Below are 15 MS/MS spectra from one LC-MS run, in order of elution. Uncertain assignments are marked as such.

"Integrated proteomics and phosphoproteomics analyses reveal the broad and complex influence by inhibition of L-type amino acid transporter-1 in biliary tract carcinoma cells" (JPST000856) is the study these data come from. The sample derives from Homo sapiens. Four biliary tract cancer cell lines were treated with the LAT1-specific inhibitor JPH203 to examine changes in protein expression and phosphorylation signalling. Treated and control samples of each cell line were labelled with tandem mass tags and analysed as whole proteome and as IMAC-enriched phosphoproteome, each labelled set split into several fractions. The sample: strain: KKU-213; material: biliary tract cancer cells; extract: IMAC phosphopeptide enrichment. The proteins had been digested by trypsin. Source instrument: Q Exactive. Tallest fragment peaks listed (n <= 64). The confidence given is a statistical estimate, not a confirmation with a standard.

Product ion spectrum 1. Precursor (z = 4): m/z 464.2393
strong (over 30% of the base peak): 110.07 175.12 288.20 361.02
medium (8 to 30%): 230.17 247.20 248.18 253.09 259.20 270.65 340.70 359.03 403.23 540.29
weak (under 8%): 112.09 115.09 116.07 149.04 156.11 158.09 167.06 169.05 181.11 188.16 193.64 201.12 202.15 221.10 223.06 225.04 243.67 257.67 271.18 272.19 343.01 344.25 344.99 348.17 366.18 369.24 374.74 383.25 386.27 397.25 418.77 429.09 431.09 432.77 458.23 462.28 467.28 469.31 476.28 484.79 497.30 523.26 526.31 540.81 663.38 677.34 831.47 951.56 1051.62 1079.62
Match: [+229.1629]-RQPS[+79.9663]IASQHHDIR
Probability correct: 0.99
Next best: nothing close
Modified residues: a TMT 6/10/11-plex tag on the N-terminus and phosphorylation on S4
Theoretical neutral mass: 1852.9260 Da
Precursor error: +1.1 ppm
Bonds covered: 7 of 12
Source protein: Isoform C of Plasma membrane calcium-transporting ATPase 1 (ATP2B1, P20020-4)
Location: 1136-1148
Precursor neutral mass: 1852.928 Da
What each peak is: y1+ at 175.12 | y2+ at 288.20 | y3+ at 403.23 | y4+ at 540.29 | y4++ at 270.65 | y5+ at 677.34 | b1+ at 386.27 | b1++ at 193.64 | b2++ at 257.67 | y1-NH3+ at 158.09 | y2-NH3+ at 271.18 | y4-NH3+ at 523.26 | b2-NH3+ at 497.30 | b4-H3PO4++ at 340.70 | b5-H3PO4++ at 397.25 | b6-H3PO4++ at 432.77 | b7-H3PO4+ at 951.56 | b7-H3PO4++ at 476.28 | b8-H3PO4+ at 1079.62 | int HD at 253.09 | int HDI at 366.18 | H immonium at 110.07 | R-NH3 immonium at 112.09 | cleaved tag at 230.17

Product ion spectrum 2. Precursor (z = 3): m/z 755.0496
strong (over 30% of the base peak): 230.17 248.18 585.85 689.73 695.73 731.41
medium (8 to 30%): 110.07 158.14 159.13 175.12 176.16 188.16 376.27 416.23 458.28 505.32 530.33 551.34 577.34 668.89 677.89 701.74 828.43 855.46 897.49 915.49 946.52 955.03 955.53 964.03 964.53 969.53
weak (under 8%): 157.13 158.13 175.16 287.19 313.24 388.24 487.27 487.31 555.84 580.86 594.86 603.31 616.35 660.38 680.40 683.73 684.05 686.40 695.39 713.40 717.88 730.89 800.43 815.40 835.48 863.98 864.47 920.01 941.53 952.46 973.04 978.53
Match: [+229.1629]-GEATK[+229.1629]RS[+79.9663]PS[+79.9663]PEEK[+229.1629]
Probability correct: 0.98
Next best: nothing close
Modified residues: a TMT 6/10/11-plex tag on the N-terminus, a TMT 6/10/11-plex tag on K5, phosphorylation on S7, phosphorylation on S9 and a TMT 6/10/11-plex tag on K13
Theoretical neutral mass: 2262.1267 Da
Precursor error: +0.1 ppm
Bonds covered: 8 of 12
Source protein: DnaJ homolog subfamily B member 2 (DNAJB2, P25686)
Location: 305-317
Precursor neutral mass: 2262.127 Da
What each peak is: y1+ at 376.27 | y2+ at 505.32 | y4+ at 731.41 | b1+ at 287.19 | b2+ at 416.23 | b3+ at 487.27 | b6++ at 551.34 | b10++ at 815.40 | y2-H2O+ at 487.31 | y3-H2O+ at 616.35 | y4-H2O+ at 713.40 | y5-H3PO4+ at 800.43 | y6-H3PO4+ at 897.49 | b7-H3PO4++ at 585.85 | b9-H3PO4++ at 717.88 | a2+ at 388.24 | cleaved tag at 230.17

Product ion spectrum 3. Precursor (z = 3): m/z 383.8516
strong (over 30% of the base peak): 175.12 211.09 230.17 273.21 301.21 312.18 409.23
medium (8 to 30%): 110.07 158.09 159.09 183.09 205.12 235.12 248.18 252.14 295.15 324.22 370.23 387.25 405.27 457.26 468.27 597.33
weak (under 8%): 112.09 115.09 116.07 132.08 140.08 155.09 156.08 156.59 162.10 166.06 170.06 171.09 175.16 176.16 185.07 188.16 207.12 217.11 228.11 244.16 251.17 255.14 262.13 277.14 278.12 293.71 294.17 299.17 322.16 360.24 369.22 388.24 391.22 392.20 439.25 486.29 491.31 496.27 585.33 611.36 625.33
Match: [+229.1629]-ASS[+79.9663]WPHR
Probability correct: 0.90
Next best: [+229.1629]-AS[+79.9663]SWPHR - 0.10
Modified residues: a TMT 6/10/11-plex tag on the N-terminus and phosphorylation on S3
Theoretical neutral mass: 1148.5331 Da
Precursor error: -0.1 ppm
Bonds covered: 5 of 6
Source protein: Rho guanine nucleotide exchange factor 5 (ARHGEF5, Q12774)
Location: 1002-1008
Precursor neutral mass: 1148.533 Da
What each peak is, taking the likeliest candidate: y1+ at 175.12 | y2+ at 312.18 | y2++ at 156.59 | y3+ at 409.23 | y3++ at 205.12 | b1+ at 301.21 | b2+ at 388.24 | y1-NH3+ at 158.09 | y2-H2O+ at 294.17 | y2-NH3+ at 295.15 | y3-H2O+ at 391.22 | y3-NH3+ at 392.20 | b2-H2O+ at 370.23 | b3-H3PO4+ at 457.26 | a1+ at 273.21 | a2+ at 360.24 | int PH-CO at 207.12 | int PH at 235.12 | H immonium at 110.07 | R-NH3 immonium at 112.09 | W immonium at 159.09 | cleaved tag at 230.17

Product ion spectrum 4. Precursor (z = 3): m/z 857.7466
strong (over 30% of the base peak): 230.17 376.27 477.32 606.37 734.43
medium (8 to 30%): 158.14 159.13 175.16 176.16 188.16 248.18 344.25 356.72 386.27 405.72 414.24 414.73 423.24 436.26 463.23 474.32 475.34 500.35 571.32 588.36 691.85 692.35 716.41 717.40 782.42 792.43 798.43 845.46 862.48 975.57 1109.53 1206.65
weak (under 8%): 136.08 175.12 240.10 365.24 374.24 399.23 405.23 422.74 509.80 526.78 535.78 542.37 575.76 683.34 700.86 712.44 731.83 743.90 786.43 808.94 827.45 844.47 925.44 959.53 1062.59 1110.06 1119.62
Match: [+229.1629]-RRST[+79.9663]DSS[+79.9663]SVSGSLQQETK[+229.1629]
Probability correct: 0.20
Next best: [+229.1629]-RRS[+79.9663]TDSS[+79.9663]SVSGSLQQETK[+229.1629] - 0.20; [+229.1629]-RRST[+79.9663]DS[+79.9663]SSVSGSLQQETK[+229.1629] - 0.15; [+229.1629]-RRST[+79.9663]DSSS[+79.9663]VSGSLQQETK[+229.1629] - 0.15
Precursor neutral mass: 2570.218 Da
What each peak is, taking the likeliest candidate: y1+ at 376.27 | y2+ at 477.32 | y3+ at 606.37 | y4+ at 734.43 | y5+ at 862.48 | y6+ at 975.57 | y7+ at 1062.59 | y8+ at 1119.62 | y9+ at 1206.65 | b1+ at 386.27 | b2+ at 542.37 | b5+ at 925.44 | b5++ at 463.23 | y3-H2O+ at 588.36 | y4-H2O+ at 716.41 | y4-NH3+ at 717.40 | y5-H2O+ at 844.47 | y5-NH3+ at 845.46 | y5-H2O++ at 422.74 | b4-H3PO4+ at 712.44 | b4-H3PO4++ at 356.72 | b5-H3PO4++ at 414.24 | cleaved tag at 230.17

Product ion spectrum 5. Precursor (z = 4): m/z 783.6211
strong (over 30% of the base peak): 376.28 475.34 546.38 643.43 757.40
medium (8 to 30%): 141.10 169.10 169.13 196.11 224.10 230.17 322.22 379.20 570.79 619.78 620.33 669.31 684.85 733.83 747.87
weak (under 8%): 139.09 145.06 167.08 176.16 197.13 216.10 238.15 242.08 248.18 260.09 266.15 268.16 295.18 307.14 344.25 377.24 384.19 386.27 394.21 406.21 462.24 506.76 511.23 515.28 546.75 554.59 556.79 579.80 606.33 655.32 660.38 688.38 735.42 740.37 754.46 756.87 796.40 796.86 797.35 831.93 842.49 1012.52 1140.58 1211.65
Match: [+229.1629]-RAC[+57.0215]AS[+79.9663]PSAQVEGS[+79.9663]PVAGSDGSQPAVK[+229.1629]
Probability correct: 0.65
Next best: [+229.1629]-RAC[+57.0215]AS[+79.9663]PSAQVEGSPVAGS[+79.9663]DGSQPAVK[+229.1629] - 0.20; [+229.1629]-RAC[+57.0215]AS[+79.9663]PSAQVEGSPVAGSDGS[+79.9663]QPAVK[+229.1629] - 0.05
Source protein: Leucine-rich repeat and WD repeat-containing protein 1 (LRWD1, Q9UFC0)
Location: 247-272
Precursor neutral mass: 3130.455 Da
What each peak is, taking the likeliest candidate: y1+ at 376.28 | y2+ at 475.34 | y3+ at 546.38 | y4+ at 643.43 | y4++ at 322.22 | b1+ at 386.27 | b4+ at 688.38 | b9++ at 619.78 | b10++ at 669.31 | b11++ at 733.83 | y5-NH3+ at 754.46 | b5-H3PO4+ at 757.40 | b5-H3PO4++ at 379.20 | b7-H2O++ at 511.23 | b8-H3PO4+ at 1012.52 | b8-H3PO4++ at 506.76 | b8-H2O++ at 546.75 | b9-H3PO4+ at 1140.58 | b9-H3PO4++ at 570.79 | b10-H3PO4++ at 620.33 | b11-H3PO4++ at 684.85 | b13-H3PO4++ at 796.86 | a4+ at 660.38 | int PA-CO at 141.10 | int GS at 145.06 | int PA at 169.10 | int PV-CO at 169.13 | int PV at 197.13 | int SQ at 216.10 | int GSD-H2O at 242.08 | int GSD at 260.09 | int PVA at 268.16 | int PSAQ at 384.19 | cleaved tag at 230.17 | b13-H3PO4++ M+1 at 797.35

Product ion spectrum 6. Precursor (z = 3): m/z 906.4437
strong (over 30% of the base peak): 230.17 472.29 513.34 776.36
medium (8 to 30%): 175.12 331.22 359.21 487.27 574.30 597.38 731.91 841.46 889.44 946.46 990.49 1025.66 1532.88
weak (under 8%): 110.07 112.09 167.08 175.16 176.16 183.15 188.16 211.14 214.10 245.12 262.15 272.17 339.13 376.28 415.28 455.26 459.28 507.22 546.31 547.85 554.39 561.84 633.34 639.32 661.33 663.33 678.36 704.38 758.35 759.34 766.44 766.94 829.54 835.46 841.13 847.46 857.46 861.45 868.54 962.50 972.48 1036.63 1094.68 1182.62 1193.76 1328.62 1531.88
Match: [+229.1629]-EQSSDLTPS[+79.9663]GDVS[+79.9663]PVK[+229.1629]PLSR
Probability correct: 0.90
Next best: [+229.1629]-EQSSDLT[+79.9663]PSGDVS[+79.9663]PVK[+229.1629]PLSR - 0.05
Modified residues: a TMT 6/10/11-plex tag on the N-terminus, phosphorylation on S9, phosphorylation on S13 and a TMT 6/10/11-plex tag on K16
Theoretical neutral mass: 2716.3128 Da
Precursor error: -1.3 ppm
Bonds covered: 12 of 19
Source protein: Microprocessor complex subunit DGCR8 (DGCR8, Q8WYQ5)
Location: 365-384
Precursor neutral mass: 2716.309 Da
What each peak is, taking the likeliest candidate: y1+ at 175.12 | y2+ at 262.15 | y4+ at 472.29 | y5+ at 829.54 | y5++ at 415.28 | y7+ at 1025.66 | y7++ at 513.34 | b1+ at 359.21 | b2+ at 487.27 | b3+ at 574.30 | b4+ at 661.33 | b5+ at 776.36 | b6+ at 889.44 | b7+ at 990.49 | y2-NH3+ at 245.12 | y4-NH3+ at 455.26 | y8-H3PO4+ at 1094.68 | y8-H3PO4++ at 547.85 | y9-H3PO4+ at 1193.76 | y9-H3PO4++ at 597.38 | b5-H2O+ at 758.35 | b7-H2O+ at 972.48 | b11-H3PO4+ at 1328.62 | a1+ at 331.22 | a2+ at 459.28 | a3+ at 546.31 | a4+ at 633.34 | a6+ at 861.45 | a7+ at 962.50 | int PL-CO at 183.15 | int PL at 211.14 | int PVK[+229.1629] at 554.39 | R-NH3 immonium at 112.09 | cleaved tag at 230.17

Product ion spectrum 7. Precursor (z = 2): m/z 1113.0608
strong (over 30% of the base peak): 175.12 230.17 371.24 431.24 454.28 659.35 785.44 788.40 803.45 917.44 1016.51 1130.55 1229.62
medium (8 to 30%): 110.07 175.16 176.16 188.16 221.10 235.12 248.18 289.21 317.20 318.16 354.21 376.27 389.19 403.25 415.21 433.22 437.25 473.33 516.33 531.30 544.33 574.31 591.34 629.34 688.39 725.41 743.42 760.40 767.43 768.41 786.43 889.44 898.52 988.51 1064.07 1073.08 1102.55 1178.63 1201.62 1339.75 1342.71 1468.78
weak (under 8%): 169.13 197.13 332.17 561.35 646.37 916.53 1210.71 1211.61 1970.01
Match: [+229.1629]-SNLDEEVNVIPPHT[+79.9663]PVR
Probability correct: 0.99
Next best: nothing close
Modified residues: a TMT 6/10/11-plex tag on the N-terminus and phosphorylation on T14
Theoretical neutral mass: 2224.1092 Da
Precursor error: -1.0 ppm
Bonds covered: 12 of 16
Source protein: Retinoblastoma-associated protein (RB1, P06400)
Location: 360-376
Precursor neutral mass: 2224.107 Da
What each peak is: y1+ at 175.12 | y3+ at 371.24 | b1+ at 317.20 | b2+ at 431.24 | b3+ at 544.33 | b4+ at 659.35 | b5+ at 788.40 | b6+ at 917.44 | b7+ at 1016.51 | b8+ at 1130.55 | b9+ at 1229.62 | b10+ at 1342.71 | y3-NH3+ at 354.21 | y4-H3PO4+ at 454.28 | y5-H3PO4+ at 591.34 | y6-H3PO4+ at 688.39 | y7-H3PO4+ at 785.44 | y8-H3PO4+ at 898.52 | y11-H3PO4+ at 1210.71 | y12-H3PO4+ at 1339.75 | y13-H3PO4+ at 1468.78 | b9-H2O+ at 1211.61 | a1+ at 289.21 | a2+ at 403.25 | a3+ at 516.33 | a5+ at 760.40 | a6+ at 889.44 | a7+ at 988.51 | a8+ at 1102.55 | a9+ at 1201.62 | p-H3PO4++ at 1064.07 | int PV-CO at 169.13 | int PV at 197.13 | int PH at 235.12 | int PPH at 332.17 | H immonium at 110.07 | cleaved tag at 230.17

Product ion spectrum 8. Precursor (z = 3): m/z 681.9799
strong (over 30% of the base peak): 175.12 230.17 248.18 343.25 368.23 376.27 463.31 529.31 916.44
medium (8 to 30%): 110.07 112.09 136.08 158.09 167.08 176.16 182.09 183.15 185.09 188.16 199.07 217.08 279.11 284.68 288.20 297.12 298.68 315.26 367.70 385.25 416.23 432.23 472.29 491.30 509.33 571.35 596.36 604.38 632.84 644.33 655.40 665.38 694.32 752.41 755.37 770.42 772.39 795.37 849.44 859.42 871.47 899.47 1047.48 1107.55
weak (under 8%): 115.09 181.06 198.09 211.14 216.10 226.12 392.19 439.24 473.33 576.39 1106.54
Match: [+229.1629]-LPS[+79.9663]SSSEMGSQDGSPLR
Probability correct: 0.60
Next best: [+229.1629]-LPSS[+79.9663]SSEMGSQDGSPLR - 0.30
Source protein: Glutathione hydrolase 7 (GGT7, Q9UJ14)
Location: 70-86
Precursor neutral mass: 2042.918 Da
What each peak is, taking the likeliest candidate: y1+ at 175.12 | y2+ at 288.20 | y3+ at 385.25 | y4+ at 472.29 | y5+ at 529.31 | y6+ at 644.33 | y7+ at 772.39 | y8+ at 859.42 | y9+ at 916.44 | y10+ at 1047.48 | b1+ at 343.25 | y1-NH3+ at 158.09 | y3-NH3+ at 368.23 | y7-NH3+ at 755.37 | b3-H3PO4+ at 509.33 | b4-H3PO4+ at 596.36 | b6-H3PO4+ at 770.42 | b7-H3PO4+ at 899.47 | a1+ at 315.26 | int SP-H2O at 167.08 | int PL-CO at 183.15 | int SP at 185.09 | int SQ-H2O at 198.09 | int SE-H2O at 199.07 | int PL at 211.14 | int SQ at 216.10 | int SE at 217.08 | R-NH3 immonium at 112.09 | cleaved tag at 230.17

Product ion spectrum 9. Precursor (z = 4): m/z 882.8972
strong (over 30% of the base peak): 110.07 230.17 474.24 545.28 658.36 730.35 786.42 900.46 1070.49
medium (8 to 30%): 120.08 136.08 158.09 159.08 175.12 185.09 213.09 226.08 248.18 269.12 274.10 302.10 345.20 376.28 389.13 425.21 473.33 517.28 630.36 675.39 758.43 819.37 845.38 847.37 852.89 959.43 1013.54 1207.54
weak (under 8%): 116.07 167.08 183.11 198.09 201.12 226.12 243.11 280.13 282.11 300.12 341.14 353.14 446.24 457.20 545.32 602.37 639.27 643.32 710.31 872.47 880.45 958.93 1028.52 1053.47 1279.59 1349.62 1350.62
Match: [+229.1629]-DEALQNISADDLPDS[+79.9663]ASQAAHPQDSAFSYR
Probability correct: 0.50
Next best: [+229.1629]-DEALQNISADDLPDSAS[+79.9663]QAAHPQDSAFSYR - 0.45
Source protein: GTPase-activating protein and VPS9 domain-containing protein 1 (GAPVD1, Q14C86)
Location: 1089-1118
Precursor neutral mass: 3527.560 Da
What each peak is, taking the likeliest candidate: y1+ at 175.12 | y3+ at 425.21 | y5+ at 643.32 | y6+ at 730.35 | y7+ at 845.38 | y9+ at 1070.49 | y10+ at 1207.54 | y12+ at 1349.62 | b1+ at 345.20 | b2+ at 474.24 | b3+ at 545.28 | b4+ at 658.36 | b5+ at 786.42 | b6+ at 900.46 | b7+ at 1013.54 | y1-NH3+ at 158.09 | y16-H3PO4++ at 852.89 | y18-H3PO4++ at 958.93 | a2+ at 446.24 | a3+ at 517.28 | a4+ at 630.36 | a5+ at 758.43 | a6+ at 872.47 | int SA at 159.08 | int IS-H2O at 183.11 | int PD-CO at 185.09 | int IS at 201.12 | int PD at 213.09 | int PQ at 226.12 | int QN at 243.11 | int SAD at 274.10 | int ADD at 302.10 | int PQD at 341.14 | int SADD at 389.13 | H immonium at 110.07 | F immonium at 120.08 | Y immonium at 136.08 | cleaved tag at 230.17 | y18-H3PO4++ M+1 at 959.43 | y12+ M+1 at 1350.62

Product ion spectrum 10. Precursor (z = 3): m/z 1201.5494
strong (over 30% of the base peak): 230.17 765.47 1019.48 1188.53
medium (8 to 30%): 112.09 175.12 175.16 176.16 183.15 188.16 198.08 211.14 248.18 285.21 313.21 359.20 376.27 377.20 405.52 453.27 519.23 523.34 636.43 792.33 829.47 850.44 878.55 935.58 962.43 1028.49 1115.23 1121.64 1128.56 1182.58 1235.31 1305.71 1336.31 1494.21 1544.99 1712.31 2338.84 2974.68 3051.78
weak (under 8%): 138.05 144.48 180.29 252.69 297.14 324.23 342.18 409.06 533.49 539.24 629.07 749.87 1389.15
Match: [+229.1629]-M[+15.9949]PLLELGGETT[+79.9663]PPLSTERS[+79.9663]PEAVGSEC[+57.0215]PSR
Probability correct: 0.55
Next best: [+229.1629]-M[+15.9949]PLLELGGET[+79.9663]TPPLSTERS[+79.9663]PEAVGSEC[+57.0215]PSR - 0.10; [+229.1629]-M[+15.9949]PLLELGGET[+79.9663]T[+79.9663]PPLSTERSPEAVGSEC[+57.0215]PSR - 0.10; [+229.1629]-M[+15.9949]PLLELGGETT[+79.9663]PPLS[+79.9663]TERSPEAVGSEC[+57.0215]PSR - 0.05
Precursor neutral mass: 3601.626 Da
What each peak is, taking the likeliest candidate: y1+ at 175.12 | y3+ at 359.20 | y4+ at 519.23 | y7+ at 792.33 | y9+ at 962.43 | y11+ at 1188.53 | b1+ at 377.20 | b5+ at 829.47 | y3-NH3+ at 342.18 | y19-H3PO4++ at 1019.48 | b3-CH4SO+ at 523.34 | b4-CH4SO+ at 636.43 | b5-CH4SO+ at 765.47 | b6-CH4SO+ at 878.55 | b7-CH4SO+ at 935.58 | b9-CH4SO+ at 1121.64 | int PLL at 324.23 | int PLLE at 453.27 | R-NH3 immonium at 112.09 | cleaved tag at 230.17

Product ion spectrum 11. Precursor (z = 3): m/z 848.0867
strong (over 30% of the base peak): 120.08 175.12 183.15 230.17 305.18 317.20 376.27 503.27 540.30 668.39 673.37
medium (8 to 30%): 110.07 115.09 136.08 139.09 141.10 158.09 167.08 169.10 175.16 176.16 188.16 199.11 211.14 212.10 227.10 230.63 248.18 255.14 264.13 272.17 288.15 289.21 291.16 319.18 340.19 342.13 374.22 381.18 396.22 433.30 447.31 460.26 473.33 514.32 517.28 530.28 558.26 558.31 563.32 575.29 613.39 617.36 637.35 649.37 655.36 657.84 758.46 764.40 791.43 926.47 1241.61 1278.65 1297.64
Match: [+229.1629]-SPGS[+79.9663]PPGPELPIETALDDRER
Probability correct: 0.90
Next best: nothing close
Modified residues: a TMT 6/10/11-plex tag on the N-terminus and phosphorylation on S4
Theoretical neutral mass: 2541.2315 Da
Precursor error: +2.7 ppm
Bonds covered: 5 of 20
Source protein: Partitioning defective 3 homolog (PARD3, Q8TEW0)
Location: 692-712
Precursor neutral mass: 2541.238 Da
What each peak is: y1+ at 175.12 | y3+ at 460.26 | y3++ at 230.63 | y4+ at 575.29 | y4++ at 288.15 | y11++ at 657.84 | b1+ at 317.20 | y1-NH3+ at 158.09 | y4-NH3+ at 558.26 | y11-NH3+ at 1297.64 | b4-H3PO4+ at 540.30 | b5-H3PO4+ at 637.35 | b7-H3PO4+ at 791.43 | a1+ at 289.21 | int PEL at 340.19 | int PGPE at 381.18 | cleaved tag at 230.17

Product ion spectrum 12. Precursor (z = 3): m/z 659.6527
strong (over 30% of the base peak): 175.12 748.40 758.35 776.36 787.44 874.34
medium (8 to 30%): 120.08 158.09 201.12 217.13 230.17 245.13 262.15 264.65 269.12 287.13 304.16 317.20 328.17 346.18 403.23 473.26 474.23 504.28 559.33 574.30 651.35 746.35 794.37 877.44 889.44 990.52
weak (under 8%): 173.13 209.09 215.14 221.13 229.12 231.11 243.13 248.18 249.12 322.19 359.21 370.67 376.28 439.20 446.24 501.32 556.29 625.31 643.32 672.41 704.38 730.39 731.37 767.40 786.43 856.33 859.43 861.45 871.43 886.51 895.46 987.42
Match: [+229.1629]-SS[+79.9663]STSDILEPFTVER
Probability correct: 0.45
Next best: [+229.1629]-SSS[+79.9663]TSDILEPFTVER - 0.35; [+229.1629]-SSST[+79.9663]SDILEPFTVER - 0.10
Source protein: Ral GTPase-activating protein subunit alpha-1 (RALGAPA1, Q6GYQ0)
Location: 795-809
Precursor neutral mass: 1975.936 Da
What each peak is, taking the likeliest candidate: y1+ at 175.12 | y2+ at 304.16 | y3+ at 403.23 | y4+ at 504.28 | y5+ at 651.35 | y6+ at 748.40 | y7+ at 877.44 | y8+ at 990.52 | b1+ at 317.20 | b6+ at 874.34 | b7+ at 987.42 | y1-NH3+ at 158.09 | y2-NH3+ at 287.13 | y6-H2O+ at 730.39 | y6-NH3+ at 731.37 | y7-H2O+ at 859.43 | b3-H3PO4+ at 473.26 | b4-H3PO4+ at 574.30 | b6-H3PO4+ at 776.36 | b6-H2O+ at 856.33 | b7-H3PO4+ at 889.44 | int TV-CO at 173.13 | int TV at 201.12 | int LE-CO at 215.14 | int PF-CO at 217.13 | int FT-CO at 221.13 | int DI at 229.12 | int FT-H2O at 231.11 | int LE at 243.13 | int PF at 245.13 | int FT at 249.12 | int PFT-H2O at 328.17 | int PFT at 346.18 | F immonium at 120.08 | cleaved tag at 230.17

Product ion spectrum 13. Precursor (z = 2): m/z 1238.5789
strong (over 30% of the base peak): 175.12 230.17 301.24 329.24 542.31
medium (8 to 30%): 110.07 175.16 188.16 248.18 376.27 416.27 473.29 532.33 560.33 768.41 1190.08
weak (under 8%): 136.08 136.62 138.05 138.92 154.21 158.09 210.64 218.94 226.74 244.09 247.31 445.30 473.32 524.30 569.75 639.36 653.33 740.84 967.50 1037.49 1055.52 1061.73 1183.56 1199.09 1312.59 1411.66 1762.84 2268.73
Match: [+229.1629]-VSGS[+79.9663]PEQAVEENLSSYSLDR
Probability correct: 0.99
Next best: nothing close
Modified residues: a TMT 6/10/11-plex tag on the N-terminus and phosphorylation on S4
Theoretical neutral mass: 2475.1369 Da
Precursor error: +2.5 ppm
Bonds covered: 8 of 19
Source protein: Transforming acidic coiled-coil-containing protein 3 (TACC3, Q9Y6A5)
Location: 174-193
Precursor neutral mass: 2475.143 Da
What each peak is: y1+ at 175.12 | y5+ at 653.33 | y10+ at 1183.56 | y11+ at 1312.59 | y12+ at 1411.66 | b1+ at 329.24 | b2+ at 416.27 | b3+ at 473.29 | y1-NH3+ at 158.09 | y9-NH3+ at 1037.49 | b4-H3PO4+ at 542.31 | b5-H3PO4+ at 639.36 | b6-H3PO4+ at 768.41 | b8-H3PO4+ at 967.50 | a1+ at 301.24 | a3+ at 445.30 | int EN at 244.09 | Y immonium at 136.08 | cleaved tag at 230.17

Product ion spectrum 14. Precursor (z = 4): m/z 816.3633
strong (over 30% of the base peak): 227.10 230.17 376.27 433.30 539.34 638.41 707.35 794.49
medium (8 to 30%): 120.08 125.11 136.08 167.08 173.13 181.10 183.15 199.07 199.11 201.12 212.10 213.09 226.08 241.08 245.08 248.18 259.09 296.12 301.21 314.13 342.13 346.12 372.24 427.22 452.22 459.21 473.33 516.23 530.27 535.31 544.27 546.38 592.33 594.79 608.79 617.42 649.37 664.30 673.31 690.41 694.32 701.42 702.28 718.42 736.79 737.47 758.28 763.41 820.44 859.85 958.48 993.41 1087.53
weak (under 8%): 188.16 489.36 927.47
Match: [+229.1629]-AAYGDLS[+79.9663]S[+79.9663]EEEEENEPESLGVVYK[+229.1629]
Probability correct: 0.60
Next best: [+229.1629]-AAYGDLS[+79.9663]SEEEEENEPES[+79.9663]LGVVYK[+229.1629] - 0.15; [+229.1629]-AAYGDLSS[+79.9663]EEEEENEPES[+79.9663]LGVVYK[+229.1629] - 0.15
Source protein: E3 ubiquitin-protein ligase RNF113A (RNF113A, O15541)
Location: 78-101
Precursor neutral mass: 3261.424 Da
What each peak is, taking the likeliest candidate: y1+ at 376.27 | y2+ at 539.34 | y3+ at 638.41 | y4+ at 737.47 | y5+ at 794.49 | b1+ at 301.21 | b2+ at 372.24 | b3+ at 535.31 | b4+ at 592.33 | b5+ at 707.35 | b6+ at 820.44 | int PES-H2O at 296.12 | int PES at 314.13 | int PESL at 427.22 | Y immonium at 136.08 | cleaved tag at 230.17

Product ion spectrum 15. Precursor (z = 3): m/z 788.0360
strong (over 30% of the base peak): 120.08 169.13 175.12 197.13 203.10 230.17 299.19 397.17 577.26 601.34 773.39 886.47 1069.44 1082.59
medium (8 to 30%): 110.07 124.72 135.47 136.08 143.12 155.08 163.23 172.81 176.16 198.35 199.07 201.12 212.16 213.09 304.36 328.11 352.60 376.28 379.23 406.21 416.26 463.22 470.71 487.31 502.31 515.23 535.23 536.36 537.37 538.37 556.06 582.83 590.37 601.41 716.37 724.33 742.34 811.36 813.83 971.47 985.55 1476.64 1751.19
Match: [+229.1629]-S[+79.9663]PT[+79.9663]FSEELPVLGDGQQLR
Probability correct: 0.55
Next best: [+229.1629]-S[+79.9663]PTFS[+79.9663]EELPVLGDGQQLR - 0.45
Source protein: Spindle and centriole-associated protein 1 (SPICE1, Q8N0Z3)
Location: 640-657
Precursor neutral mass: 2361.086 Da
What each peak is, taking the likeliest candidate: y1+ at 175.12 | y3+ at 416.26 | y5+ at 601.34 | y6+ at 716.37 | y7+ at 773.39 | y8+ at 886.47 | y9+ at 985.55 | y10+ at 1082.59 | b1+ at 397.17 | b10+ at 1476.64 | b3-H3PO4+ at 577.26 | b4-H3PO4+ at 724.33 | b5-H3PO4+ at 811.36 | b7-H3PO4+ at 1069.44 | int PV-CO at 169.13 | int PV at 197.13 | F immonium at 120.08 | cleaved tag at 230.17